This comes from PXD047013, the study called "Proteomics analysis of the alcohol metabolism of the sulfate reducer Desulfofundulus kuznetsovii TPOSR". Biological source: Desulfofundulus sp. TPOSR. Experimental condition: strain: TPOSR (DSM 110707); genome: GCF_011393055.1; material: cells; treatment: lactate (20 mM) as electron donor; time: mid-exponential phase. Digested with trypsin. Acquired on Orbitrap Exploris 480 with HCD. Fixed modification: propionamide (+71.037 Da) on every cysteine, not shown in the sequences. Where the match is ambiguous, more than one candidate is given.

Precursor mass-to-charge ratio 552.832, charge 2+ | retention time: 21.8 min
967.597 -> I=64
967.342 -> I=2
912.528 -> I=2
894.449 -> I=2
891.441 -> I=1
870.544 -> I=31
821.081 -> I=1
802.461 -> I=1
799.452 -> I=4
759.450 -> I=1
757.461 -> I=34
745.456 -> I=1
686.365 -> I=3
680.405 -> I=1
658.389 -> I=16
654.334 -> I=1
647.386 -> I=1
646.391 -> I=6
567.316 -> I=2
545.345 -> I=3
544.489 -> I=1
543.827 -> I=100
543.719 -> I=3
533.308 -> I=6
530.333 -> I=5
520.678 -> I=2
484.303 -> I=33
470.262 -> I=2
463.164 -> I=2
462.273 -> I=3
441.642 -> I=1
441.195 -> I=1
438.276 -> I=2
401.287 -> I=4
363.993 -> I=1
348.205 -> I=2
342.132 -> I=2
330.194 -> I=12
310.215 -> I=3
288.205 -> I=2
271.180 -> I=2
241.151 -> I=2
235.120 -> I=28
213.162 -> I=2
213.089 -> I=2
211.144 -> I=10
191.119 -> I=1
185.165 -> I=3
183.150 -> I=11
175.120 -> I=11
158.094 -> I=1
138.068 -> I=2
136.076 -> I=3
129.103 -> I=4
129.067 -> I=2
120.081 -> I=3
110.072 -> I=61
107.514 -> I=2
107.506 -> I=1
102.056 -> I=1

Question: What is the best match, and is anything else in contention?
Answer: HPLVQEIIR
Confidence in the match: almost certain, 99%

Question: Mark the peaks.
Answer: 102.056 is immonium E, 110.072 is immonium H, 158.094 is y1-NH3+, 175.120 is y1+, 183.150 is int PL-CO, 185.165 is int LV-CO, 211.144 is int PL, 213.162 is int LV, 235.120 is b2+, 271.180 is y2-NH3+, 288.205 is y2+, 310.215 is int PLV, 330.194 is b3-H2O+, 348.205 is b3+, 401.287 is y3+, 438.276 is int PLVQ, 470.262 is int LVQE, 484.303 is y8++, 530.333 is y4+, 543.827 is precursor-H2O++, 567.316 is int PLVQE, 658.389 is y5+, 680.405 is int PLVQEI, 686.365 is b6-H2O+, 757.461 is y6+, 799.452 is b7-H2O+, 870.544 is y7+, 912.528 is b8-H2O+, 967.597 is y8+
Probably co-isolated: ETEVLASSLR, 2+, precursor 552.80. Ions: 462.273 is y4+, 533.308 is y5+, 646.391 is y6+, 745.456 is y7+